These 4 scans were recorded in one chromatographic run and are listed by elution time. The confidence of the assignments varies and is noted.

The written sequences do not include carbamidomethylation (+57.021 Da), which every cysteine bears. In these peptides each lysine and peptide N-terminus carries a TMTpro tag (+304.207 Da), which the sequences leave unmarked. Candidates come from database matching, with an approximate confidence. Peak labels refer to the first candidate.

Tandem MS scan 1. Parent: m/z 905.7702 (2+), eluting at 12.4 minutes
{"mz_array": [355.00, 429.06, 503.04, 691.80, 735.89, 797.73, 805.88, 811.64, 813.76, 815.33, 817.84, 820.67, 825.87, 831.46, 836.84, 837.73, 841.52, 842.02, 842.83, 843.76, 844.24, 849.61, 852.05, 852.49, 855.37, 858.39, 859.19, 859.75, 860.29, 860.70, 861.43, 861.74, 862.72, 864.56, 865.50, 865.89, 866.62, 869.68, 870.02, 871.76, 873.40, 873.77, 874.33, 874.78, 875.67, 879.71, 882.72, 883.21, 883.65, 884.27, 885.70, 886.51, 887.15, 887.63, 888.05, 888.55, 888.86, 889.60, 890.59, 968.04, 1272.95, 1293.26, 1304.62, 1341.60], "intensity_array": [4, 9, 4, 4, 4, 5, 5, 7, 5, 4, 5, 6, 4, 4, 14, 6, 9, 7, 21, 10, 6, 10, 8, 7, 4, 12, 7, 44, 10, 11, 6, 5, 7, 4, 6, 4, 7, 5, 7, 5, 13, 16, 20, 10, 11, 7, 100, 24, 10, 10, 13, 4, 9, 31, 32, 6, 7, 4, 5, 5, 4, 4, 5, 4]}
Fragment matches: none
Top hit: unidentified
Precursor neutral mass: 1809.526 Da

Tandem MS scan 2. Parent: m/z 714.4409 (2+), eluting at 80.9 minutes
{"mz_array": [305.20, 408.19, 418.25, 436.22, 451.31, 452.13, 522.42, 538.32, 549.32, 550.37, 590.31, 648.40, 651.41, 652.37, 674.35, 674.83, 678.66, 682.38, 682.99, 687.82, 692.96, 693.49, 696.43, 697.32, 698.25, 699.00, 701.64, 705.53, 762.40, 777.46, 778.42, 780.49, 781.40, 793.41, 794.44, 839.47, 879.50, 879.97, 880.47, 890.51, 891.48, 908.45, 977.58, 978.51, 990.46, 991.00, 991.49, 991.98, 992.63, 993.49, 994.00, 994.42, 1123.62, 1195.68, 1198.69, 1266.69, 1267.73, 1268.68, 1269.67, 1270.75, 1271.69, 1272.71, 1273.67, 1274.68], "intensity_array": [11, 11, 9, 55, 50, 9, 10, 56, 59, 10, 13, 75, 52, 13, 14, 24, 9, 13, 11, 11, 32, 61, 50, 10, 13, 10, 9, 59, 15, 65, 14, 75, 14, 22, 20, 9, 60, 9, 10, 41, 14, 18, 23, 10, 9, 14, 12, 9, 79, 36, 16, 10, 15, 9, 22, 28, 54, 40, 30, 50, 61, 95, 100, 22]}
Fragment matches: 451.31 is y1, 538.32 is y2, 651.41 is y3, 780.49 is y4, 879.50 is y5, 992.63 is y6, 436.22 is b1, 549.32 is b2, 648.40 is b3, 777.46 is b4, 890.51 is b5, 977.58 is b6, 408.19 is a1, 705.53 is precursor-18^2+, 452.13 is y1 iso1, 550.37 is b2 iso1, 652.37 is y3 iso1, 778.42 is b4 iso1, 781.40 is y4 iso1, 891.48 is b5 iso1, 978.51 is b6 iso1, 993.49 is y6 iso1
Top hit: MLVELSK (probable)
Modifications: only the fixed ones; Share of listed intensity explained: 47%; Organism: Homo sapiens; Precursor neutral mass: 1426.867 Da; Order not fixed by the main ion series: none

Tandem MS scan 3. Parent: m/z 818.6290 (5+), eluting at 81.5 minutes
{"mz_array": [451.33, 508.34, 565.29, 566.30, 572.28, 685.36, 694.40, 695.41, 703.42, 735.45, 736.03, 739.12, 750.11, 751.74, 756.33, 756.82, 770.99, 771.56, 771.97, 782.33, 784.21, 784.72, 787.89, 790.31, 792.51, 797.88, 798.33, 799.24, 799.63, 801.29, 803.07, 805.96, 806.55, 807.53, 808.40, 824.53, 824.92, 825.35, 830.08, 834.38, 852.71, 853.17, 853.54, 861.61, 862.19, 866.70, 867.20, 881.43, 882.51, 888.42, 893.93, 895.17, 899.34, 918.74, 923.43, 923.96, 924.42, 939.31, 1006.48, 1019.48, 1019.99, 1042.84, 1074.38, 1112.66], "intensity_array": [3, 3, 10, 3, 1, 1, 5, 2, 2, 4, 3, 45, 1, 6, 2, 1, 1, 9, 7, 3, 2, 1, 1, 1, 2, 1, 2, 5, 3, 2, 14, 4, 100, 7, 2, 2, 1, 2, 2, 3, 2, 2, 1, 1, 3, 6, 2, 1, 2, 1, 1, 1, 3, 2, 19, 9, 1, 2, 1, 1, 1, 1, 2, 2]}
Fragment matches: none
Top hit: unknown
Precursor neutral mass: 4088.109 Da

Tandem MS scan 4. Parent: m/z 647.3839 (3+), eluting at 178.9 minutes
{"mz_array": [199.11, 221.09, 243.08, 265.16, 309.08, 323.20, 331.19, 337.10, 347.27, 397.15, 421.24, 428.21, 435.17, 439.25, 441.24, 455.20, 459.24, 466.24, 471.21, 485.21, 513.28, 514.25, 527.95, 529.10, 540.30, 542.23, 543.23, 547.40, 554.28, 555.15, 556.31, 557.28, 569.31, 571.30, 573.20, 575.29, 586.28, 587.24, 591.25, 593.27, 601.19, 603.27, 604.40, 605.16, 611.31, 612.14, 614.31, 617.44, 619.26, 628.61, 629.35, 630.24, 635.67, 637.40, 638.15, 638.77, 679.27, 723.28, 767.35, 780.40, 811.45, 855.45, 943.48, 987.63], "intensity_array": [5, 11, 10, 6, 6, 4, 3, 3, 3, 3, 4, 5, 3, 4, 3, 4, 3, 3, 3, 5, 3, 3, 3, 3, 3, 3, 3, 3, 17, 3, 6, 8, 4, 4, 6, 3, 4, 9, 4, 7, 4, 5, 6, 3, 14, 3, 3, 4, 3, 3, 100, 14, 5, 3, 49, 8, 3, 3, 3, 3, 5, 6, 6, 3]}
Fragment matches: none
Top hit: none found
Precursor neutral mass: 1939.130 Da

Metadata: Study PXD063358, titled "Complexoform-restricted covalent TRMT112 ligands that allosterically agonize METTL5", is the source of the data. The sample was sourced from Homo sapiens. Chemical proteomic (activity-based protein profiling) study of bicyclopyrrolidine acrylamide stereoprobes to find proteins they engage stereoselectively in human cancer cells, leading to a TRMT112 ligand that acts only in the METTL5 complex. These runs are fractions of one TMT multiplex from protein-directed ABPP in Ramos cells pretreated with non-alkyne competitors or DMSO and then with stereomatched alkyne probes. Sample details: strain: Ramos; material: cells; extract: streptavidin enrichment of probe-labelled proteins (protein-directed ABPP); method: TMT multiplex, MS3, Orbitrap; multiplexed conditions: DMSO or competitors FWG-1A, FWG-1B, FWG-2A, FWG-2B (50 µM, 3 h) followed by alkyne probes FWG-3A, FWG-3B, FWG-4A, FWG-4B (10 µM, 1 h); fraction: 09. Proteolysis was carried out with trypsin. Fragmentation was done with CID. The fragment scans are low resolution (about ±0.5 m/z).